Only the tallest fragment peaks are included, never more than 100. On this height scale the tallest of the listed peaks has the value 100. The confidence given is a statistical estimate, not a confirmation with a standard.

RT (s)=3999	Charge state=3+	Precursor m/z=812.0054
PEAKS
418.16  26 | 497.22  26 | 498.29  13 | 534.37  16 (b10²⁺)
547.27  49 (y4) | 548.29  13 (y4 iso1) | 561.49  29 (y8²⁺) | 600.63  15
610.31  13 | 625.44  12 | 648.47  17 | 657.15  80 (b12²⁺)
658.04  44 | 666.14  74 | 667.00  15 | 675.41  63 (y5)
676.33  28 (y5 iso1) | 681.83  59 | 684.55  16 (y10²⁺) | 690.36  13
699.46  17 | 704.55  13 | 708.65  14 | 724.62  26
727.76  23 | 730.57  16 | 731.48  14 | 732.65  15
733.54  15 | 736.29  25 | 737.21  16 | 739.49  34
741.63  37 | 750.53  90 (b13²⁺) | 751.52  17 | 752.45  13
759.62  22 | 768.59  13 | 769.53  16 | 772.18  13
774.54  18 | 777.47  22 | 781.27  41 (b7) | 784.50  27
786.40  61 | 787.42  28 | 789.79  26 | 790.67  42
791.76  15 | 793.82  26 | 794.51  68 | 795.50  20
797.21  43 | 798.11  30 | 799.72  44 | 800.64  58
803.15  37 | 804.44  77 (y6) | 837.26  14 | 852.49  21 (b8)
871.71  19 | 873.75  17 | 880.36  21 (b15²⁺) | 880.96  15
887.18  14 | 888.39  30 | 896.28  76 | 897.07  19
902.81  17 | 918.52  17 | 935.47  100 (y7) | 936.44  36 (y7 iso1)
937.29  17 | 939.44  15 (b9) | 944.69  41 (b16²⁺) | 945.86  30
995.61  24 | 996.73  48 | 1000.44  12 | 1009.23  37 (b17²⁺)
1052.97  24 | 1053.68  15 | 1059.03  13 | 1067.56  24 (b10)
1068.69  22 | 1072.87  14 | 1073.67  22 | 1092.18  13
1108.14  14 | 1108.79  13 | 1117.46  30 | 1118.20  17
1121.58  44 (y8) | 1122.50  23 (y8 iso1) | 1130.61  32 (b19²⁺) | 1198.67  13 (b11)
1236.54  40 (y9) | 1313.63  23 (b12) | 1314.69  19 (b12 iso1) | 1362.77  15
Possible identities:
#1 IGETH(+57.02)EGASQMDWMEQEQDR (confidence 0.30)
#2 (+57.02)-IGETHEGASQMDWMEQEQDR (confidence 0.15)
#3 IGETHE(+57.02)GASQMDWMEQEQDR (confidence 0.10)
#4 IGE(+57.02)THEGASQMDWMEQEQDR (confidence 0.10)
Precursor neutral mass: 2432.994 Da

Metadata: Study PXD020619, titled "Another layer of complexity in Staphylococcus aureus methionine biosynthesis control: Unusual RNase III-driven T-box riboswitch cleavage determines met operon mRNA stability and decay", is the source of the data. The specimen is from Staphylococcus aureus subsp. aureus str. Newman. Sample details: strain: Newman; material: cells; medium: chemically defined medium without methionine; treatment: methionine addition after methionine deprivation; dose: 10 mM methionine; time: 240 min after methionine addition; method: Orbitrap Elite, label-free. Protease: trypsin. Fragmentation method: CID. Fragments were measured at unit resolution, so match them within 0.5 m/z.